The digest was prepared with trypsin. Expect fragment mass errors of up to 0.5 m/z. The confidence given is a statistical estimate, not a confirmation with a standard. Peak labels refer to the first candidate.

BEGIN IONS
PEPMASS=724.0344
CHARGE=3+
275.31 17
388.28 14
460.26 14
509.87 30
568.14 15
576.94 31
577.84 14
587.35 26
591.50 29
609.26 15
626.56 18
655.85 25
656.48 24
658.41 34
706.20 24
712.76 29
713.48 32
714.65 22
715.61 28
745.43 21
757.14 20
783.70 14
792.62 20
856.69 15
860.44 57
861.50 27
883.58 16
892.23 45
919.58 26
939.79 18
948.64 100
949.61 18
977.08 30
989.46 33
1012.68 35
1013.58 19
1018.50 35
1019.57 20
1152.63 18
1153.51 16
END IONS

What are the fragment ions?
- y3+, 275.31
- y4+, 388.28
- y6+, 587.35
- y7+, 658.41
- y8+, 745.43
- y9+, 860.44
- y10+, 989.46
- y11+, 1152.63
- y11++, 576.94
- y12++, 626.56
- b8+, 919.58
- b8++, 460.26
- b9+, 1018.50
- b9++, 509.87
- b10++, 591.50
- b11++, 655.85
- b12++, 713.48
- b13++, 757.14
- b14++, 792.62
- b15++, 856.69
- b16++, 892.23
- b17++, 948.64
- b18++, 977.08
- b19++, 1012.68
- y9+ 13C, 861.50
- b9+ 13C, 1019.57
- y11+ 13C, 1153.51

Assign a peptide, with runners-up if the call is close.
IANQHNLQVYEDSAQALGAK
Est. probability: 99%

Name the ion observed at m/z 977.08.
The ion at m/z 977.08 is b18++, corresponding to the first 18 residues (IANQHNLQVYEDSAQALG), charge 2+.

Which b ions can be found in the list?
b8, b9, b10, b11, b12, b13, b14, b15, b16, b17, b18 and b19.

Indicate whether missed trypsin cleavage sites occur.
The peptide contains none.